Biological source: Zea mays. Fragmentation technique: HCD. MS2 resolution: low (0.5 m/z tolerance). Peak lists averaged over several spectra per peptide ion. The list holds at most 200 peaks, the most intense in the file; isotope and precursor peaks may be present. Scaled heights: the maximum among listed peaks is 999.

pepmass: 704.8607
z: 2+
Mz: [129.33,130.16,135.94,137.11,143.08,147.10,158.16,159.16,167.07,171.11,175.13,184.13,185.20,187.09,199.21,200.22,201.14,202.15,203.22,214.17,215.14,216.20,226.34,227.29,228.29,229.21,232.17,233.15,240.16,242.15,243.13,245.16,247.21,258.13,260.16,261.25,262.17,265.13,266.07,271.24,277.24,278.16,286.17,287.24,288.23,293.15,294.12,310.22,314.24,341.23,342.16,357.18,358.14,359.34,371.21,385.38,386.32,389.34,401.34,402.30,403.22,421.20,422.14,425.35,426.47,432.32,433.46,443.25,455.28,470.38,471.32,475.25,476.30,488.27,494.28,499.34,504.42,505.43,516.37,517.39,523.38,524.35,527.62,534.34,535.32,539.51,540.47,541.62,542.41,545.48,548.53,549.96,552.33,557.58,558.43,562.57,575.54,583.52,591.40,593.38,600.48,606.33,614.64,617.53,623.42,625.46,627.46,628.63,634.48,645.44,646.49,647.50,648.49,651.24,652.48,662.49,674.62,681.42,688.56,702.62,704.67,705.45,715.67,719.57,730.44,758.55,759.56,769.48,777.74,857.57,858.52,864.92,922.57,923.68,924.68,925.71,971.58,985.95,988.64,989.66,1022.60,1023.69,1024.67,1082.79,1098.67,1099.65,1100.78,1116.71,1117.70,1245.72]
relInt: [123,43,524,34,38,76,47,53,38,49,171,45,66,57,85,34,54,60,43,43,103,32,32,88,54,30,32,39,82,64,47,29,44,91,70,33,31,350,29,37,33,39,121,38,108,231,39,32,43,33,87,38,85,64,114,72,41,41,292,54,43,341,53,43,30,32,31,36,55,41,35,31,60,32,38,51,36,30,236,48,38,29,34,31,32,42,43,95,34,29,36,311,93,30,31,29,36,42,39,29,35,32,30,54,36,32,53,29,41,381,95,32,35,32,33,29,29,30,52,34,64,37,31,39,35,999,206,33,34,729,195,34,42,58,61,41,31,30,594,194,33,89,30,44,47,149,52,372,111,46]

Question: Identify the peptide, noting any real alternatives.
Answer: YEQMVLEDLLR - secure, 99%

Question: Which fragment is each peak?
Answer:
y1-NH3+: 158.16
y1+: 175.13
a2+: 265.13
y2-NH3+: 271.24
y2+: 288.23
b2+: 293.15
y3+: 401.34
y3+ 13C: 402.30
b3+: 421.20
b3+ 13C: 422.14
y4-NH3+: 499.34
y4+: 516.37
y4+ 13C: 517.39
b4-H2O+: 534.34
b4-NH3+: 535.32
y9-H2O++: 549.96
b4+: 552.33
y5+: 645.44
y5+ 13C: 646.49
b5+: 651.24
y6+: 758.55
y6+ 13C: 759.56
y7+: 857.57
y7+ 13C: 858.52
y8-NH3+: 971.58
y8+: 988.64
y8+ 13C: 989.66
y9-H2O+: 1098.67
y9-NH3+: 1099.65
y9-NH3+ 13C: 1100.78
y9+: 1116.71
y9+ 13C: 1117.70
y10+: 1245.72

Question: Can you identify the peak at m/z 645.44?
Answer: It is y5+ at m/z 645.44: the last 5 residues (EDLLR), charge 1+.

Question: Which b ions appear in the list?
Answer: b2, b3, b4 and b5.

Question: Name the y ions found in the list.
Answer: y1, y2, y3, y4, y5, y6, y7, y8, y9 and y10.